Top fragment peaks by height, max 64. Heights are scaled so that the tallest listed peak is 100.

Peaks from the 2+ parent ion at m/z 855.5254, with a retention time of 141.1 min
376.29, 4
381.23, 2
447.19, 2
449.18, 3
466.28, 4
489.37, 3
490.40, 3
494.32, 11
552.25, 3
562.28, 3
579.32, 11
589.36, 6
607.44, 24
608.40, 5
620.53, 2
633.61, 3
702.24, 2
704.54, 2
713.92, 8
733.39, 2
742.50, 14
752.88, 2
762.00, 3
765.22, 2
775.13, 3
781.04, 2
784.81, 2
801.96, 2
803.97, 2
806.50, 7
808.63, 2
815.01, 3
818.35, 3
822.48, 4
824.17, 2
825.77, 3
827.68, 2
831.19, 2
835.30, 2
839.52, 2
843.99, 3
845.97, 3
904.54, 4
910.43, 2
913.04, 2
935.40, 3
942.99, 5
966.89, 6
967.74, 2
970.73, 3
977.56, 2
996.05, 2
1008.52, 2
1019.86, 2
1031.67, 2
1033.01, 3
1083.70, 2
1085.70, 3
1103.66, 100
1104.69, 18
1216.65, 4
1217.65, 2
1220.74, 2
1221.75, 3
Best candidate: LLGPLLPASDLMLK[TMT6plex]
Confidence: very high, 99%
Chemical formula: C77[13C]4H141N16[15N]O20S
Calculated mass: 1709.0364 Da
Intensity explained: 65%
Backbone bonds with an ion: 9 of 13
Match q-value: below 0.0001
From protein: Glucocorticoid-induced transcript 1 protein (GLCCI1, Q86VQ1)
Position in protein: 465-478
Protein's organism: Homo sapiens
Observed mass: 1709.036 Da
Stretches of unproven order: A8-D10, L11-M12
Peak assignments:
1103.66  y8
607.44  b6
1104.69  y8+i
742.50  y12^2
494.32  b5
579.32  a6
713.92  y11^2
589.36  b6-H2O
608.40  b6+i
1216.65  y9
466.28  a5
376.29  y1
1221.75  b12
489.37  y2
1085.70  y8-H2O
704.54  b7
977.56  b10
1217.65  y9+i
381.23  b4

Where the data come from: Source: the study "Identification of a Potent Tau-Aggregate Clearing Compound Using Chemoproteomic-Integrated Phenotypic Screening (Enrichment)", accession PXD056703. The sample was sourced from Homo sapiens. Sample conditions: strain: SH-SY5Y; material: cell lysate; extract: streptavidin enrichment of probe-labelled proteins. The peptides come from proteins digested with trypsin. Mass spectrometer: Orbitrap Fusion Lumos. Fragmentation method: CID. The fragment scans are low resolution (about ±0.5 m/z).